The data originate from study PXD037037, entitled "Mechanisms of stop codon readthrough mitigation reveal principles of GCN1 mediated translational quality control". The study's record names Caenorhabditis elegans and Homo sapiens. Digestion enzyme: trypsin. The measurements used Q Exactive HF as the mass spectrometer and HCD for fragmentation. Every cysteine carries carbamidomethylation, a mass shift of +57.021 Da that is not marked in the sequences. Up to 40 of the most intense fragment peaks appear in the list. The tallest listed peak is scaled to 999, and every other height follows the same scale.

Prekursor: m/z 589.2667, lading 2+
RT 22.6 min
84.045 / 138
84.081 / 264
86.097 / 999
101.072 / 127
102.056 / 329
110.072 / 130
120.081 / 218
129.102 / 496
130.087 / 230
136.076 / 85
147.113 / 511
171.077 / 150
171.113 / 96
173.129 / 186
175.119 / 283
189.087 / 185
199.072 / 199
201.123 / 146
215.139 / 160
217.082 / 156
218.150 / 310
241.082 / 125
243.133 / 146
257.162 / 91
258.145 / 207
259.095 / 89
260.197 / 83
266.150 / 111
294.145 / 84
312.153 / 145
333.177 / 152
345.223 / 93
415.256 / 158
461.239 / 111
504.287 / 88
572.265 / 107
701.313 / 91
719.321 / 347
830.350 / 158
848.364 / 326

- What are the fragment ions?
  84.045 [immonium E-H2O], 84.081 [immonium K-NH3], 86.097 [immonium L/I], 101.072 [immonium Q], 102.056 [a1], 129.102 [y1-H2O], 130.087 [y1-NH3], 147.113 [y1], 189.087 [a2], 199.072 [b2-H2O], 201.123 [y2-NH3], 215.139 [internal LE-CO], 217.082 [b2], 218.150 [y2], 241.082 [internal EE-H2O], 243.133 [internal LE], 259.095 [internal EE], 312.153 [b3-H2O], 333.177 [y3], 461.239 [y4], 572.265 [y5-H2O], 701.313 [y6-H2O], 719.321 [y6], 830.350 [y7-H2O], 848.364 [y7]

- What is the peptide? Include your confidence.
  {"ESLEEEQDAK": "confident, 99%"}

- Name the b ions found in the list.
  b2.

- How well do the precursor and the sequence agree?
  Calculation gives m/z 589.2646, hence an error of +3.6 ppm.

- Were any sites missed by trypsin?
  None were missed.

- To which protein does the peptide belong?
  MYOsin heavy chain structural genes (myo-5, Q21000, Caenorhabditis elegans), residues 1355 to 1364.